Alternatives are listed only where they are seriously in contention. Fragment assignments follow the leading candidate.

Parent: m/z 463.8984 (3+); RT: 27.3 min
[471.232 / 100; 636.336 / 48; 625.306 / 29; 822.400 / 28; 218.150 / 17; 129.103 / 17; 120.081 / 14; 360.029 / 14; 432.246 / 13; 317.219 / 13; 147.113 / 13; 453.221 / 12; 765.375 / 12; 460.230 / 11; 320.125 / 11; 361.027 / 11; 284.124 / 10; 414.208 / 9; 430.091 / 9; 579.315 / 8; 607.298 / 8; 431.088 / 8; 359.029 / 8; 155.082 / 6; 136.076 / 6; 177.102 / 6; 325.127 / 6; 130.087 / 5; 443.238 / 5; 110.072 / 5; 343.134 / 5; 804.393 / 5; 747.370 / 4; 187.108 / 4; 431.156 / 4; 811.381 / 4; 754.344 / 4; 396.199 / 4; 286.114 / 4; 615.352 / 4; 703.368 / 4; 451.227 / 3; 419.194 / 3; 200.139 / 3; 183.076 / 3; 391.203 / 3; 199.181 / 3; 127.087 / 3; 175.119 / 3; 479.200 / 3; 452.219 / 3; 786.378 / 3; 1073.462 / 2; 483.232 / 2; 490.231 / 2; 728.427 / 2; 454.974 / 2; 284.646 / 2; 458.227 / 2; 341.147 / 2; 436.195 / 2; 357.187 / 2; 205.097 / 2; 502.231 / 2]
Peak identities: [(147.113, "y1+ +K"), (218.150, "y2+ +A"), (317.219, "y3+ +V"), (432.246, "y4+ +D"), (579.315, "y5+ +F"), (636.336, "y6+ +G"), (765.375, "y7+ +E"), (822.400, "y8+ +G"), (460.230, "y9++ +P"), (357.187, "b5+"), (414.208, "b6+ +G"), (471.232, "b7+ +G"), (284.646, "b8++ +P"), (625.306, "b9+ +G"), (754.344, "b10+ +E"), (1073.462, "b13+ +GFD"), (129.103, "y1-H2O+"), (130.087, "y1-NH3+"), (200.139, "y2-H2O+"), (747.370, "y7-H2O+"), (804.393, "y8-H2O+"), (451.227, "y9-H2O++"), (396.199, "b6-H2O+"), (453.221, "b7-H2O+"), (607.298, "b9-H2O+"), (443.238, "a7+"), (127.087, "internal GP-CO"), (155.082, "internal GP"), (177.102, "internal GF-CO"), (205.097, "internal GF"), (284.124, "internal PGE"), (320.125, "internal GFD"), (341.147, "internal GPGE"), (419.194, "internal GFDV"), (120.081, "immonium F")]
Match: KGGGGGGPGEGFDVAK, firm, 99%
Calculated mass: 1388.6684 Da | Explained intensity: 77% | Residues the ladder does not order: K1-G5

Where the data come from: Organism(s): Homo sapiens. Peptide fragmentation: HCD.